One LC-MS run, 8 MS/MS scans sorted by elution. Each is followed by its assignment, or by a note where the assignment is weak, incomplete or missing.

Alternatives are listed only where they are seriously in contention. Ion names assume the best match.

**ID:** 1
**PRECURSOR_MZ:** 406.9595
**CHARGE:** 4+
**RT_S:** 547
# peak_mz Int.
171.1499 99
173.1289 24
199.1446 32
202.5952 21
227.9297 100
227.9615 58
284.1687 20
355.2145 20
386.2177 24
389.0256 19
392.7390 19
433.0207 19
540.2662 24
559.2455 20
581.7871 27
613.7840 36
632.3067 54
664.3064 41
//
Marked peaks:
284.1687	y2
540.2662	y10(2+)
613.7840	y11(2+)
664.3064	y12(2+)
199.1446	b2
581.7871	y11-64(2+)
632.3067	y12-64(2+)
171.1499	a2
Possible peptides: {"VVVTM[+15.9949]EHSAKGN[+0.9840]AHK": "medium"}

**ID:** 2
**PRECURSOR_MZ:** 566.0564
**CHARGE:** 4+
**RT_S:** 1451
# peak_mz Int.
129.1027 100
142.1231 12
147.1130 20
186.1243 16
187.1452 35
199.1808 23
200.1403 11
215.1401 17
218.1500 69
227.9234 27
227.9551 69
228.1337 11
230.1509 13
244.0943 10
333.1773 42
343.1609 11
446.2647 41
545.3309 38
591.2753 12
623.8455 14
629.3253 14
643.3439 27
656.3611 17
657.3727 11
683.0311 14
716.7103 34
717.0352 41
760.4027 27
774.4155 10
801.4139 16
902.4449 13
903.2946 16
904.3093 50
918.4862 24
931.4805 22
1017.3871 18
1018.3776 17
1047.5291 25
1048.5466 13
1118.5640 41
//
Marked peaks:
147.1130	y1
218.1500	y2
333.1773	y3
446.2647	y4
545.3309	y5
918.4862	y9
1047.5291	y10
1118.5640	y11
623.8455	y12(2+)
760.4027	y15(2+)
931.4805	y18(2+)
683.0311	y20(3+)
716.7103	y21(3+)
215.1401	b2
643.3439	b6
129.1027	y1-18
200.1403	y2-18
656.3611	y6-17
801.4139	y16-17(2+)
187.1452	a2
186.1243	int GK
228.1337	int QV
230.1509	int TK
244.0943	int N[+0.9840]Q
343.1609	int N[+0.9840]QV
Possible peptides: {"ITGKN[+0.9840]QVTATKAEGSTQVIDAK": "low", "ITGKNQ[+0.9840]VTATKAEGSTQVIDAK": "low"}

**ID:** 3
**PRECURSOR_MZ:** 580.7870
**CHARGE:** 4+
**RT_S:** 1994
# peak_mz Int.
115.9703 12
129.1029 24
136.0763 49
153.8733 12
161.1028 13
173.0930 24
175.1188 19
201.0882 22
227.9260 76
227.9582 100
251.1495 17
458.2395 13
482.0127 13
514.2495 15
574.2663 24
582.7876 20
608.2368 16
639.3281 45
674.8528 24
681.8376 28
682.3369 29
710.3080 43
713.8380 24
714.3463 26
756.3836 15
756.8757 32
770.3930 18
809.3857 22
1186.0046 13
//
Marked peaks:
582.7876	y9(2+)
639.3281	y10(2+)
674.8528	y11(2+)
756.3836	y12(2+)
251.1495	b2
710.3080	b7
809.3857	b8
129.1029	y1-18
574.2663	y9-17(2+)
136.0763	immonium Y
Possible peptides: {"LHTEGDGVYALNSEKQW[+31.9898]VNK": "very low"}

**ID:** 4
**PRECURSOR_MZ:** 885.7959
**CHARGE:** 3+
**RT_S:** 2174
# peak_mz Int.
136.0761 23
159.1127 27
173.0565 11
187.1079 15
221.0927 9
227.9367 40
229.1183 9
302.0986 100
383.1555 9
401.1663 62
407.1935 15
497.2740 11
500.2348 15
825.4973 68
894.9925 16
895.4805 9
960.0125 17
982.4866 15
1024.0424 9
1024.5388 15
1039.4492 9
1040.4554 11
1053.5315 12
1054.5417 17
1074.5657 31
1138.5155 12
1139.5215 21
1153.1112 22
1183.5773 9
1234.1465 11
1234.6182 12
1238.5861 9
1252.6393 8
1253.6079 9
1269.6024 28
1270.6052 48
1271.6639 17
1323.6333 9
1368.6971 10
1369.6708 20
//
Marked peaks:
825.4973	y7
894.9925	y16(2+)
1024.0424	y18(2+)
1074.5657	y19(2+)
1234.1465	y22(2+)
187.1079	b2
407.1935	b4
159.1127	a2
136.0761	immonium Y
1024.5388	y18(2+) M+1
Possible peptides: {"SVYGVTEESQSQSPVHIPSQPIRK as its M+2 isotope": "fairly high"}

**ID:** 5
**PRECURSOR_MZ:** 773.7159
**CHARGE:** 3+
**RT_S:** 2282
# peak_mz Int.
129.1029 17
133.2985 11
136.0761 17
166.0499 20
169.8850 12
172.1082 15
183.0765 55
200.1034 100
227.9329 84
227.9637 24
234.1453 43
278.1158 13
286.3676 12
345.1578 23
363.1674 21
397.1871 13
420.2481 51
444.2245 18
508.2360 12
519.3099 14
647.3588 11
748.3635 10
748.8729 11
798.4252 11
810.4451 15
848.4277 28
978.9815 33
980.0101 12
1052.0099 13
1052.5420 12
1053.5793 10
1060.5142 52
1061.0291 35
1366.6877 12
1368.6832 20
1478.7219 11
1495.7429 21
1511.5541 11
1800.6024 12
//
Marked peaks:
234.1453	y2
420.2481	y4
519.3099	y5
810.4451	y7
1366.6877	y12
1495.7429	y13
748.3635	y13(2+)
848.4277	y15(2+)
978.9815	y18(2+)
1060.5142	y19(2+)
200.1034	b2
363.1674	b3
129.1029	y1-18
1478.7219	y13-17
1052.0099	y19-17(2+)
183.0765	b2-17
345.1578	b3-18
172.1082	a2
278.1158	int YGG
136.0761	immonium Y
Possible peptides: {"AQYGGFTVQ[+0.9840]NEANKYQVSVSK": "low", "AQYGGFTVQN[+0.9840]EANKYQVSVSK": "very low", "AQYGGFTVQNEAN[+0.9840]KYQVSVSK": "very low"}

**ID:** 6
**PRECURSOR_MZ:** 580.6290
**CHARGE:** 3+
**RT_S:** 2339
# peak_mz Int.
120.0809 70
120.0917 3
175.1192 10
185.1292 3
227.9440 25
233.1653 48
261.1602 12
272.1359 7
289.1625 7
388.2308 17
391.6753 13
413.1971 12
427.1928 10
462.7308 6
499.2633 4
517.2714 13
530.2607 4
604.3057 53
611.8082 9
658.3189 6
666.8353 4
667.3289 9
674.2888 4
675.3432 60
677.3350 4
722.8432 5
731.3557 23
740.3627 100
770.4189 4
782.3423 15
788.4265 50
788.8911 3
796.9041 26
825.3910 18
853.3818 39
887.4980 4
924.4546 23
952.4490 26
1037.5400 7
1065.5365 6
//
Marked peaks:
175.1192	y1
289.1625	y2
388.2308	y3
517.2714	y4
604.3057	y5
675.3432	y6
788.4265	y7
887.4980	y8
740.3627	y13(2+)
796.9041	y14(2+)
261.1602	b2
782.3423	b6
853.3818	b7
952.4490	b8
1065.5365	b9
272.1359	y2-17
499.2633	y4-18
658.3189	y6-17
770.4189	y7-18
731.3557	y13-18(2+)
233.1653	a2
825.3910	a7
924.4546	a8
1037.5400	a9
185.1292	int LA
120.0809	immonium F
Possible peptides: {"FLEQQNAVLASEVNR with a sodium ion in place of a proton (+21.982 Da) (unlocalised)": "fairly high"}

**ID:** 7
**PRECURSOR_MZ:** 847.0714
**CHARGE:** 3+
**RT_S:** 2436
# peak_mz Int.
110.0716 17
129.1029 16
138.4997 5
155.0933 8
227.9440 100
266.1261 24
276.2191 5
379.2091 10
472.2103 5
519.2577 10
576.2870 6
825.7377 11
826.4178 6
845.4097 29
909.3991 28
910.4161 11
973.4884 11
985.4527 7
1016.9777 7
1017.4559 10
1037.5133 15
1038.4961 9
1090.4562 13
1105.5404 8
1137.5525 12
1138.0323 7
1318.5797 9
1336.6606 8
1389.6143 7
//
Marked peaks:
909.3991	y8
1037.5133	y9
519.2577	y9(2+)
1336.6606	y12
1016.9777	y18(2+)
1137.5525	y20(2+)
266.1261	b2
379.2091	b3
1090.4562	b9
1318.5797	b11
1389.6143	b12
845.4097	y8-64
1105.5404	y20-64(2+)
576.2870	b5-18
472.2103	b8-18(2+)
825.7377	precursor-64(3+)
110.0716	immonium H
Possible peptides: {"HQIQSYTCEIDALKGTNDSLM[+15.9949]R": "fairly high"}

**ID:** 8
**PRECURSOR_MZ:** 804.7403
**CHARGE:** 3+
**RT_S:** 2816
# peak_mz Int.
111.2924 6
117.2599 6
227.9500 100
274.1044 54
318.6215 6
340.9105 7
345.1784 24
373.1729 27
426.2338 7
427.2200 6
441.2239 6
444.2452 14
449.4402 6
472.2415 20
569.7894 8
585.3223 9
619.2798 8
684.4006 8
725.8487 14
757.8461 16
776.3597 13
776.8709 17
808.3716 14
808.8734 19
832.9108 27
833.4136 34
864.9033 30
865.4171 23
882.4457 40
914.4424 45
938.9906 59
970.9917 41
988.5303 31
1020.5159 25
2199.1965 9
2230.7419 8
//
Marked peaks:
757.8461	y13(2+)
808.3716	y14(2+)
864.9033	y15(2+)
914.4424	y16(2+)
970.9917	y17(2+)
1020.5159	y18(2+)
274.1044	b3
373.1729	b4
472.2415	b5
585.3223	b6
684.4006	b7
865.4171	y8-64
725.8487	y13-64(2+)
832.9108	y15-64(2+)
882.4457	y16-64(2+)
938.9906	y17-64(2+)
988.5303	y18-64(2+)
345.1784	a4
444.2452	a5
808.8734	y14(2+) M+1
833.4136	y15-64(2+) M+1
Possible peptides: {"TGDVVIVLTGW[+31.9898]RPGSGFTNTM[+15.9949]R": "very low", "TGDVVIVLTGW[+31.9898]RP[+15.9949]GSGFTNTMR": "very low"}

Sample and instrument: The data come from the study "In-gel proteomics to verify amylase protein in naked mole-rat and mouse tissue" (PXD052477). The study covers Mus musculus and Heterocephalus glaber. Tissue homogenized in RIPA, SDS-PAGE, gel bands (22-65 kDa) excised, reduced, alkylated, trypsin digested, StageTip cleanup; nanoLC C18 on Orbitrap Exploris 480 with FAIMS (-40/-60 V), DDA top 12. Recorded for this sample: extract: in-gel tryptic digest. Protease: trypsin. Run on Orbitrap Exploris 480, fragmented with HCD.